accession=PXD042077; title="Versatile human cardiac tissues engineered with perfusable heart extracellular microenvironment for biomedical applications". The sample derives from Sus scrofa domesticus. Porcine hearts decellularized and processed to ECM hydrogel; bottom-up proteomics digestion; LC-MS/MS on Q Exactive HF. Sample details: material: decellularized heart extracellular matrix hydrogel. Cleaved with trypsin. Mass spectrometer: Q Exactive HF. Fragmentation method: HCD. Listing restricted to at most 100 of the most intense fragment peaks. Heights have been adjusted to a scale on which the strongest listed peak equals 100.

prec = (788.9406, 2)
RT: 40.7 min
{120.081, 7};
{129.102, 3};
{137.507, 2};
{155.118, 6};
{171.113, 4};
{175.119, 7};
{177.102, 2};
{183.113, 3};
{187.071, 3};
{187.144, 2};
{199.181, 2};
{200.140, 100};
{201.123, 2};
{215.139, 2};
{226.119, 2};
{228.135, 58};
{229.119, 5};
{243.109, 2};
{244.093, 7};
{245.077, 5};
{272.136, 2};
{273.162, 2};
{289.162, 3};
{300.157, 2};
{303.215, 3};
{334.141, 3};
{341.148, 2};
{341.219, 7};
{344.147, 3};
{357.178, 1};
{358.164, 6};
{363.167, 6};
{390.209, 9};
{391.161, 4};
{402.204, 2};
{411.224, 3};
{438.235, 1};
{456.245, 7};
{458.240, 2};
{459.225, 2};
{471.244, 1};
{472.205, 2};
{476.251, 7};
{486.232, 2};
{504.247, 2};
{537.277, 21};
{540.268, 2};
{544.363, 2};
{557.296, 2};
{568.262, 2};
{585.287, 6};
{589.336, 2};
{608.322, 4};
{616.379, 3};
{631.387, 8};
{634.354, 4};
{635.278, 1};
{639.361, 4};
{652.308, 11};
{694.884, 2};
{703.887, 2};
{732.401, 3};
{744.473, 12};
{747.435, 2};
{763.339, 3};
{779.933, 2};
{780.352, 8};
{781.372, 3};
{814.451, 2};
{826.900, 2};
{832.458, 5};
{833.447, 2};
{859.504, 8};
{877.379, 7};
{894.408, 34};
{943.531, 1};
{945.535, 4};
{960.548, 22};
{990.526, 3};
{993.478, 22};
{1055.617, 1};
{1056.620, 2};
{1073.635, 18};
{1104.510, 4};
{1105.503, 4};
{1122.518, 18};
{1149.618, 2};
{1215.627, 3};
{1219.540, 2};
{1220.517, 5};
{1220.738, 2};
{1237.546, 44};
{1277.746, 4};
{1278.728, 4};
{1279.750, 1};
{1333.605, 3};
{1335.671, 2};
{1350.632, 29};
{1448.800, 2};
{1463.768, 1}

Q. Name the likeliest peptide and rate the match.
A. IGEGFLTDLSQLRK, 0.99

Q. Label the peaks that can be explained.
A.
ion	m/z
y8	960.55
y9	1073.64
y6	744.47
y5	631.39
y7	859.50
a5	476.25
immonium F	120.08
y11++	639.36
b2	171.11
y13++	732.40
y2	303.22
y1-H2O	129.10
b5	504.25
b5-H2O	486.23
y12-H2O++	694.88
y12++	703.89
b3	300.16
y4	544.36
precursor-H2O++	779.93
y9-NH3	1056.62
y13	1463.77
b4	357.18
y9-H2O	1055.62
y8-NH3	943.53

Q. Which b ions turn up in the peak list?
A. b2, b3, b4 and b5.

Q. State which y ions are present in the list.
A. y2, y4, y5, y6, y7, y8, y9, y11, y12 and y13.